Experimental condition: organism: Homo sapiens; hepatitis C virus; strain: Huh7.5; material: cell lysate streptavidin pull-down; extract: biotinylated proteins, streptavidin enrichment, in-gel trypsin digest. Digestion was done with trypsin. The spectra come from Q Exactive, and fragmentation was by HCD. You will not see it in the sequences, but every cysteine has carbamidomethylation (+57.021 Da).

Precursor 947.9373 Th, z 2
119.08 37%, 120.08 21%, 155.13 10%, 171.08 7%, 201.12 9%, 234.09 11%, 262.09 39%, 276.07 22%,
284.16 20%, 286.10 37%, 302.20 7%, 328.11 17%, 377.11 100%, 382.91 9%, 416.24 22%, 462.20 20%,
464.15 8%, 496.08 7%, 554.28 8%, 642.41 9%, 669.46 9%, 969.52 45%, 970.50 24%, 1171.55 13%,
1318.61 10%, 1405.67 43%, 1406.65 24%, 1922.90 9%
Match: TCDISFSDPDDLLNFK[Label:13C(6)15N(2)] (99%)
Modifications: a heavy SILAC label on K16; Calculated mass: 1893.8546 Da; Mass error: +2.9 ppm; Explained intensity: 58%; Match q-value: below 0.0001; Protein match: NEDD8-conjugating enzyme Ubc12 (UBE2M, P61081); Residues: 46-61; Stretches of unproven order: T1-C2, S5-D8, P9-D11
Peaks accounted for: F immonium = 120.08, y1 = 155.13, int(IS) = 201.12, a2 = 234.09, b2 = 262.09, int(CD) = 276.07, y2 = 302.20, b3 = 377.11, y3 = 416.24, int(PDDLL) = 554.28, y5 = 642.41, y8 = 969.52, y12 = 1405.67